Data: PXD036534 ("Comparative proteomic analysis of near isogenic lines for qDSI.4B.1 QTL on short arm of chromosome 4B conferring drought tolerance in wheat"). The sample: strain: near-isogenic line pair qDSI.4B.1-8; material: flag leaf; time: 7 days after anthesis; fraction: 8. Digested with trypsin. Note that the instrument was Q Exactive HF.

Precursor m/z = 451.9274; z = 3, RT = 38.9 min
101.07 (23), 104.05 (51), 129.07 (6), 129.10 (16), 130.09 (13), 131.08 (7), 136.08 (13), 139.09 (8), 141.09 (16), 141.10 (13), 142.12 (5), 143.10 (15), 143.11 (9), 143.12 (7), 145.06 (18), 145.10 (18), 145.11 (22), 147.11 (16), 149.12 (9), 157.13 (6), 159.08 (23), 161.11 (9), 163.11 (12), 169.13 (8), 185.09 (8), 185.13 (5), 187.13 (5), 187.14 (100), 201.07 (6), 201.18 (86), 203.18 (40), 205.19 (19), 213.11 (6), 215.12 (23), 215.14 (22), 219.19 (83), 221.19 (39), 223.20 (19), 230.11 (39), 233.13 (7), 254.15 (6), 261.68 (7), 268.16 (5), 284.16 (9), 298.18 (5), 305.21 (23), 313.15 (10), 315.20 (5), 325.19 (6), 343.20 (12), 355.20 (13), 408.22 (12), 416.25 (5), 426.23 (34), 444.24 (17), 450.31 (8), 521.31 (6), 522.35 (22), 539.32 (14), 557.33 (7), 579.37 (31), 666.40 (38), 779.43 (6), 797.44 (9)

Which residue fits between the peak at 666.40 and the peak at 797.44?
It works out to 131.04, which fits methionine (M) (residue mass 131.04).

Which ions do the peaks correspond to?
{"y(2)+": 522.35, "y(2)++": 261.68, "y(3)+": 579.37, "y(4)+": 666.40, "y(5)+": 797.44, "b(2)+": 215.14, "b(5)+": 444.24, "b(6)+": 557.33, "y(4)-NH3++": 325.19, "y(5)-H2O+": 779.43, "b(3)-H2O+": 284.16, "b(4)-H2O+": 355.20, "b(5)-H2O+": 426.23, "b(6)-H2O+": 539.32, "a(2)+": 187.14, "a(5)+": 416.25, "internal SAA": 230.11, "internal LSAA": 343.20, "M immonium": 104.05, "intact tag": 305.21}

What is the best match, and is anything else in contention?
TLSAALMSGAK[+304.2054] (99%)

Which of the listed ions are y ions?
y2, y3, y4 and y5.